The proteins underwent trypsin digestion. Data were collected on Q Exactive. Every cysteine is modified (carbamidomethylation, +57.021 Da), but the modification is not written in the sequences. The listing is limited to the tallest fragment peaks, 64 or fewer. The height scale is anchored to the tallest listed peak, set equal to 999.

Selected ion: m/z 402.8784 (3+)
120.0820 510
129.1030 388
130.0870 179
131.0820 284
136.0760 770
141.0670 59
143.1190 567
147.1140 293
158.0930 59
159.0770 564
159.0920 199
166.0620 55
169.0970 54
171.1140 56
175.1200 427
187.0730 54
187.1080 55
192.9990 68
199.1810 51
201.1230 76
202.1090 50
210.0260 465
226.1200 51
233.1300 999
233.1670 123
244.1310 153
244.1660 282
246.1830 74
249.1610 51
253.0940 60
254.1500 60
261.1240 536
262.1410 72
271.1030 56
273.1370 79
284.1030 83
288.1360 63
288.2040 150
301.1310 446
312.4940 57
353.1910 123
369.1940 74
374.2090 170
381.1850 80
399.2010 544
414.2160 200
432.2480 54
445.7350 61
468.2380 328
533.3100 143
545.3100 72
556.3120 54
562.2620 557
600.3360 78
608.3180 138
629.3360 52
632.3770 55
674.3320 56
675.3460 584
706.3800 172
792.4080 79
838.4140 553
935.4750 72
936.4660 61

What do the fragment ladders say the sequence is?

Precursor record: m/z 402.8784 | charge 3+ | neutral mass 1205.613 Da.

y series, C-terminal residue first, counted from water plus a proton (19.018):
y1 147.1140: +128.0962 = K
y2 262.1410: +115.0270 = a mass that would fit D
y3 399.2010: +137.0600 = H
y4 562.2620: +163.0610 = Y
y5 675.3460: +113.0840 = L/I
y6 838.4140: +163.0680 = Y
y7 935.4750: +97.0610 = P
Last y ion to whole peptide (MH+): 271.15 = perhaps D + R (order unknown)

The steps fix [271.15]PYLYH[115.0270]K, where a mass stands for residues that they leave open. Each L may be isoleucine.

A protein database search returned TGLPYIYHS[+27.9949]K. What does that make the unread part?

The gap of 271.15 is TGL, calculated 271.153.
The gap of 115.0270 is S[+27.9949], calculated 115.027.
Whole peptide: calculated 1205.608 Da, measured 1205.613.

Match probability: 0.90
Ions assigned:
* 129.1030 = y1-H2O
* 130.0870 = y1-NH3
* 131.0820 = a2
* 136.0760 = imm Y
* 141.0670 = b2-H2O
* 143.1190 = internal GL-CO
* 147.1140 = y1
* 159.0770 = b2
* 171.1140 = internal GL
* 233.1300 = internal PY-CO
* 244.1310 = y2-H2O
* 244.1660 = a3
* 253.0940 = internal HS[+27.9949]
* 254.1500 = b3-H2O
* 261.1240 = internal PY
* 262.1410 = y2
* 273.1370 = internal YH-CO
* 301.1310 = internal YH
* 312.4940 = y7+++
* 369.1940 = y9+++
* 374.2090 = internal LPY
* 381.1850 = y3-H2O
* 399.2010 = y3
* 414.2160 = internal IYH
* 468.2380 = y7++
* 562.2620 = y4
* 674.3320 = internal PYIYH
* 675.3460 = y5
* 838.4140 = y6
* 935.4750 = y7